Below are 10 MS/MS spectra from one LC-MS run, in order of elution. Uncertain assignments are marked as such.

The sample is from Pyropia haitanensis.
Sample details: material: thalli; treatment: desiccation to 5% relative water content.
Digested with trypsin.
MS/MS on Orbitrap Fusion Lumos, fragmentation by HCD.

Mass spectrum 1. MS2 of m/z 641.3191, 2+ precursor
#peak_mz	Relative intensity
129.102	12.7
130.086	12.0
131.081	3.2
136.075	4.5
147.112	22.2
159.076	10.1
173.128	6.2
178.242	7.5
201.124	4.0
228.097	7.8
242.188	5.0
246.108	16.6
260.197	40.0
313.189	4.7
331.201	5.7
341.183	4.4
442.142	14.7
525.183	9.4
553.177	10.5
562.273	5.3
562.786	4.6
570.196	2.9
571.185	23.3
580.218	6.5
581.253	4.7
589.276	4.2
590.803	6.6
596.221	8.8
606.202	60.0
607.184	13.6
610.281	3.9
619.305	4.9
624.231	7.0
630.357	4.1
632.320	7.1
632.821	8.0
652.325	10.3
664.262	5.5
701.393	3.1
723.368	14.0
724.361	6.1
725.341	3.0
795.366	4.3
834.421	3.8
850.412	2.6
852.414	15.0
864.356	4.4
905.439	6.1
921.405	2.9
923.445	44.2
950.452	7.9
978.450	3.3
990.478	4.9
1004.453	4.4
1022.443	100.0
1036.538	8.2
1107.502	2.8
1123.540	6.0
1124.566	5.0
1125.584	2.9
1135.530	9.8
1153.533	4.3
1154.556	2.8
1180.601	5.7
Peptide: TGSIAEAPTGDLK plus a sodium ion in place of a proton (+21.982 Da), site not determined (prob. 90%)
Peak identities: 147.11 y1; 260.20 y2; 630.36 y6; 701.39 y7; 852.41 y8; 923.45 y9; 1036.54 y10; 1123.54 y11; 562.27 y11 2+; 1180.60 y12; 590.80 y12 2+; 159.08 b2; 246.11 b3; 581.25 b6; 1022.44 b11; 1135.53 b12; 129.10 y1-H2O; 130.09 y1-NH3; 242.19 y2-H2O; 905.44 y9-H2O; 228.10 b3-H2O; 341.18 b4-H2O; 131.08 a2; 632.32 precursor-H2O 2+; 173.13 int. SI-CO; 201.12 int. SI; 632.82 precursor-H2O 2+ isotope

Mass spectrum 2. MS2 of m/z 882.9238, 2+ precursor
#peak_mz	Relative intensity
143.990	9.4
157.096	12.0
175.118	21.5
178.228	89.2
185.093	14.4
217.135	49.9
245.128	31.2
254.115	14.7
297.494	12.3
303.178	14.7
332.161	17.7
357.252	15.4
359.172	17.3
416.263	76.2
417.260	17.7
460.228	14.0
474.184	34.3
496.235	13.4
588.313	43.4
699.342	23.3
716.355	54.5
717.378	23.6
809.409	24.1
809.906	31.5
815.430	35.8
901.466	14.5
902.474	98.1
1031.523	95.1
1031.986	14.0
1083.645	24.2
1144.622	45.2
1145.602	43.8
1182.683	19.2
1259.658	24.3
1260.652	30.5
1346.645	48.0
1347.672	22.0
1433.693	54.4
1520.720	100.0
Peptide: FPSSSDLESVQGN[Deamidated]IQR (prob. 98%)
Intensity explained: 61%
Peak identities: 175.12 y1; 303.18 y2; 416.26 y3; 588.31 y5; 716.36 y6; 815.43 y7; 902.47 y8; 1031.52 y9; 1346.65 y12; 1433.69 y13; 1520.72 y14; 245.13 b2; 332.16 b3; 699.34 y6-NH3; 217.14 a2; 157.10 int. PS-CO; 185.09 int. PS; 474.18 int. PSSSD

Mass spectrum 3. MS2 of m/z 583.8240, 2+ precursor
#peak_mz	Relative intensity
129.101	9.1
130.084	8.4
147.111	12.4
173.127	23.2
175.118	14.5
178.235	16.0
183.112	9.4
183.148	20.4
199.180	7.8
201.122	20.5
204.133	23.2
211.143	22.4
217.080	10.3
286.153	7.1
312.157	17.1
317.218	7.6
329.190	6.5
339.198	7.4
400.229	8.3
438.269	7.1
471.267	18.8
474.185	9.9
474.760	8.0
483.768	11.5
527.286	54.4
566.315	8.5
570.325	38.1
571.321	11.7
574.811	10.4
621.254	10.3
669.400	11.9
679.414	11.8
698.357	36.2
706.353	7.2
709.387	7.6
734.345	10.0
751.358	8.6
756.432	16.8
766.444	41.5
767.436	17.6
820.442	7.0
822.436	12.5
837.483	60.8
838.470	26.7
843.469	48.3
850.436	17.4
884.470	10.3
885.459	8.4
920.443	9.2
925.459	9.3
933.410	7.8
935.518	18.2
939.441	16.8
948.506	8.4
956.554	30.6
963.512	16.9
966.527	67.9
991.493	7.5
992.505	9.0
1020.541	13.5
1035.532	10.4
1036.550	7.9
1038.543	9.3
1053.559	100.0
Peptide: no confident match

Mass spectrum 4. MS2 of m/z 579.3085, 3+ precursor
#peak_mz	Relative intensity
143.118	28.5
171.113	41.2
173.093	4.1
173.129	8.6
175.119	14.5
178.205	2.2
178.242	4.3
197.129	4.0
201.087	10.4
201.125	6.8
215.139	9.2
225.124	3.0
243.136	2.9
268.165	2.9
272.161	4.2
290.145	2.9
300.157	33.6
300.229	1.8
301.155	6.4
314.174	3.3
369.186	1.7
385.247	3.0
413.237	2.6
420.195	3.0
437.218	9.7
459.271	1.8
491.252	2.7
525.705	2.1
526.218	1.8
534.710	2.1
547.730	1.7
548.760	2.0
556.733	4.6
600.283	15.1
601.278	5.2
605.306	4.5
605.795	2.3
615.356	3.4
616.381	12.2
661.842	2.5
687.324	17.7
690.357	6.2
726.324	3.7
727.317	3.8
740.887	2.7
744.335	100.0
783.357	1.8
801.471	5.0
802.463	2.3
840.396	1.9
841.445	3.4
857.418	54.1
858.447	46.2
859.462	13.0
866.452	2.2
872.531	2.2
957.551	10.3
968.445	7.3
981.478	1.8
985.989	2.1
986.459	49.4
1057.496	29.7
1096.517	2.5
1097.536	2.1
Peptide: AALTGLLDDGGHGVAAAAR (prob. 90%)
Intensity explained: 7%
Protein: Uncharacterized protein (I4F81_004621, A0ACC3BVY2)
Peptide ends: one end was not made by the enzyme
Peak identities: 175.12 y1; 459.27 y5; 615.36 y7; 866.45 y10; 981.48 y11; 491.25 y11 2+; 1096.52 y12; 548.76 y12 2+; 605.31 y13 2+; 661.84 y14 2+; 690.36 y15 2+; 740.89 y16 2+

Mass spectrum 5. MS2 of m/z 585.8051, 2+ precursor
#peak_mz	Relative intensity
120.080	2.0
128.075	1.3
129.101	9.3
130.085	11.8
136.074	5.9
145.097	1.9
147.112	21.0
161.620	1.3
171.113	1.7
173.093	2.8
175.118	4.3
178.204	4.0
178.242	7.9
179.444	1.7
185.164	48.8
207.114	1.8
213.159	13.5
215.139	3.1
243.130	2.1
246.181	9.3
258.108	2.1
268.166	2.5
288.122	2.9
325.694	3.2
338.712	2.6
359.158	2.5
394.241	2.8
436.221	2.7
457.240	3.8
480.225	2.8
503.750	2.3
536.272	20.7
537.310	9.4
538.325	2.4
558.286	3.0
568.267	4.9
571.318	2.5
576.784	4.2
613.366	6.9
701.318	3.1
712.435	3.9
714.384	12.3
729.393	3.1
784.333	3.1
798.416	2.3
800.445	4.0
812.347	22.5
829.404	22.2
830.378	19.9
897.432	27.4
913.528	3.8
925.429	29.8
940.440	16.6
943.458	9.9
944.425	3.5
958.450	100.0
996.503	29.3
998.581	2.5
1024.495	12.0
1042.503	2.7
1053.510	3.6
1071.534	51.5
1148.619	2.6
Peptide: VLEDEFGIVK and a sodium ion in place of a proton (+21.982 Da), position not fixed by the fragments (prob. 90%)
Protein: Uncharacterized protein (I4F81_009581, A0ACC3CAQ7)
Peak identities: 147.11 y1; 246.18 y2; 714.38 y6; 829.40 y7; 958.45 y8; 1071.53 y9; 536.27 y9 2+; 213.16 b2; 812.35 b7; 925.43 b8; 1024.50 b9; 129.10 y1-H2O; 130.09 y1-NH3; 940.44 y8-H2O; 1053.51 y9-H2O; 185.16 a2; 897.43 a8; 996.50 a9; 171.11 int. GI; 120.08 imm(F)

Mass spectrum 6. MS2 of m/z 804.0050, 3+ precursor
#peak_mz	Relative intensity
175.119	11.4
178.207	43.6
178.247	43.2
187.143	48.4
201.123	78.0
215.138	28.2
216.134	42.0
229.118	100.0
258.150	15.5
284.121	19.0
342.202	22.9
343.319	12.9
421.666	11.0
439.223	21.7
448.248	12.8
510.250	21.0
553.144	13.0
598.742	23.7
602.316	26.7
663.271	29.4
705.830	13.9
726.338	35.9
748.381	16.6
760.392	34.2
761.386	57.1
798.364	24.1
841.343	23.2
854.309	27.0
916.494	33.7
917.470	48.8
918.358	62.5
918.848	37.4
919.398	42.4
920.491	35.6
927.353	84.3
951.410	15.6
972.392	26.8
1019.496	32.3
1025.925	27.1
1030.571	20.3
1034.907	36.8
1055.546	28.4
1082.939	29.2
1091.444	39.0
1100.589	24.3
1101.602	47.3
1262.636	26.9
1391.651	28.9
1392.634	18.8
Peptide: VELSKPEEMDELMDSEAYEK and a calcium ion in place of two protons (+37.947 Da), position not fixed by the fragments (prob. 90%)
Protein: Uncharacterized protein (I4F81_004963, A0ACC3BXF7)
Peak identities: 439.22 y3; 510.25 y4; 726.34 y6; 841.34 y7; 972.39 y8; 927.35 y15 2+; 1034.91 y17 2+; 1091.44 y18 2+; 229.12 b2; 342.20 b3; 598.74 b10 2+; 663.27 b11 2+; 258.15 y2-H2O; 1082.94 y18-NH3 2+; 201.12 a2

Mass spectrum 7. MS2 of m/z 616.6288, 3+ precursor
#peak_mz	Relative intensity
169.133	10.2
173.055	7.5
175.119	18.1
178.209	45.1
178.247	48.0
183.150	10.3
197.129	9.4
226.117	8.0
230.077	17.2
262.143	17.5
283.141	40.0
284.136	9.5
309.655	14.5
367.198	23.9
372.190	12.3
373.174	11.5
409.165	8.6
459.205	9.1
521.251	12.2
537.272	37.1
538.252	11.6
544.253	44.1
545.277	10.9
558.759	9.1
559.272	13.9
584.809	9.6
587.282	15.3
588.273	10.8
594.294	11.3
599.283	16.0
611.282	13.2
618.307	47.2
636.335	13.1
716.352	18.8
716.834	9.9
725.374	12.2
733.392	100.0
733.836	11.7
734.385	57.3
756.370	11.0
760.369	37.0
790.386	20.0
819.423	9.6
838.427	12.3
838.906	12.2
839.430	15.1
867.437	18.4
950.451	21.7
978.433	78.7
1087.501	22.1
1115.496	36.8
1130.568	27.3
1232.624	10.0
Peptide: GDGVAEAWLGHPVFQDK with a sodium ion in place of a proton (+21.982 Da); the site is not settled (prob. 90%)
Protein: Photosystem II CP47 reaction center protein (psbB, Q1XDG4)
Peak identities: 262.14 y2; 537.27 y4; 636.34 y5; 733.39 y6; 367.20 y6 2+; 760.37 y13 2+; 838.43 y15 2+; 173.06 b2; 230.08 b3; 978.43 b10; 1115.50 b11; 372.19 y3-H2O; 373.17 y3-NH3; 716.35 y6-NH3; 1087.50 a11; 587.28 int. PVFQD

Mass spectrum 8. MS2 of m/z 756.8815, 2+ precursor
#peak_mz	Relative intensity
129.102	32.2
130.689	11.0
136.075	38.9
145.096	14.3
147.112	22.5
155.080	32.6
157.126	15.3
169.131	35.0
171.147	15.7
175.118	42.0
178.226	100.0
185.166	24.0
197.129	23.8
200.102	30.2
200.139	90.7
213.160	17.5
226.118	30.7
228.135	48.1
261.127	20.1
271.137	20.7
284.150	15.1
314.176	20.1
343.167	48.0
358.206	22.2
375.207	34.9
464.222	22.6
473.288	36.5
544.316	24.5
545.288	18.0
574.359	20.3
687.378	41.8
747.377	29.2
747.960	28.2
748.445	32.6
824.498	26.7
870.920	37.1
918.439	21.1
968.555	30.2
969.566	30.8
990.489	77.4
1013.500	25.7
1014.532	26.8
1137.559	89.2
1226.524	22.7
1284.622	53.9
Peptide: NLFFSTDVDQGIR at M+1 (prob. 99%)
Intensity explained: 36%
Protein: Uncharacterized protein (I4F81_008646, A0ACC3C834)
Peak identities: 175.12 y1; 473.29 y4; 687.38 y6; 990.49 y9; 1137.56 y10; 1284.62 y11; 228.14 b2; 375.21 b3; 200.14 a2; 747.38 precursor-H2O 2+

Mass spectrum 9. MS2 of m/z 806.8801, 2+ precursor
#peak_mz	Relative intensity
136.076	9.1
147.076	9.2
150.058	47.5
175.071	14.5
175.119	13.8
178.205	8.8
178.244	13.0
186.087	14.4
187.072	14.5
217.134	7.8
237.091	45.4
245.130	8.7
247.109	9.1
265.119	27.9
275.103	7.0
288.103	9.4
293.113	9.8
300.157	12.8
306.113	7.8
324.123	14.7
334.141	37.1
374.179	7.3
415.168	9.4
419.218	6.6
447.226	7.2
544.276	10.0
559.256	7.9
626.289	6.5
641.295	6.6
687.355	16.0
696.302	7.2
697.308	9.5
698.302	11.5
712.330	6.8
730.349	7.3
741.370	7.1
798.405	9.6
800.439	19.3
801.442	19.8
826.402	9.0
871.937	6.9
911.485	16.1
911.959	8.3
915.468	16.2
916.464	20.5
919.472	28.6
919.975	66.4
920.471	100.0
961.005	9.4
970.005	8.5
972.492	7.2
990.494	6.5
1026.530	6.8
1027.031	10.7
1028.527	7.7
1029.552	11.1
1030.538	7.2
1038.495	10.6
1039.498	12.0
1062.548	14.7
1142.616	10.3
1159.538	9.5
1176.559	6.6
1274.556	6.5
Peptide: GEFLSNTQLDALSSM (prob. 99%)
Intensity explained: 23%
Peptide ends: one end was not made by the enzyme
Peak identities: 150.06 y1; 237.09 y2; 324.12 y3; 187.07 b2; 334.14 b3; 447.23 b4; 990.49 b9; 1176.56 b11; 306.11 y3-H2O; 972.49 b9-H2O; 1159.54 b11-NH3; 300.16 int. LDA

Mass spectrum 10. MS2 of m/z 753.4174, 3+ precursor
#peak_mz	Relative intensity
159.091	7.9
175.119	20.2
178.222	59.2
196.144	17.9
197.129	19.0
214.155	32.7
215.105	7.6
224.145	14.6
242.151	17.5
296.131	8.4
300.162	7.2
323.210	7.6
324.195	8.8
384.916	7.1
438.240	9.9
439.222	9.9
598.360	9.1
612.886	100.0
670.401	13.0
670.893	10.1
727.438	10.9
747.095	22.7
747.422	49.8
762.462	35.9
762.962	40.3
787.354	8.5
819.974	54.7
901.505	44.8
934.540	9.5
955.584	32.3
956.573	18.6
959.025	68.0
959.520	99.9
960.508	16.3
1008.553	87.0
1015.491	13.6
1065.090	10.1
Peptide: QLVDYDALDLRPFLPGAVVR at M+1 (prob. 99%)
Intensity explained: 77%
Protein: Uncharacterized protein (I4F81_012558, A0ACC3CJS3)
Peak identities: 175.12 y1; 598.36 y6; 955.58 y9; 612.89 y11 2+; 670.40 y12 2+; 762.46 y14 2+; 819.97 y15 2+; 901.51 y16 2+; 959.03 y17 2+; 1008.55 y18 2+; 1065.09 y19 2+; 242.15 b2; 323.21 b3-H2O; 324.20 b3-NH3; 438.24 b4-H2O; 439.22 b4-NH3; 787.35 b7-H2O; 1015.49 b9-H2O; 214.16 a2; 747.42 precursor-NH3 3+; 215.11 int. VD; 762.96 y14 2+ isotope; 959.52 y17 2+ isotope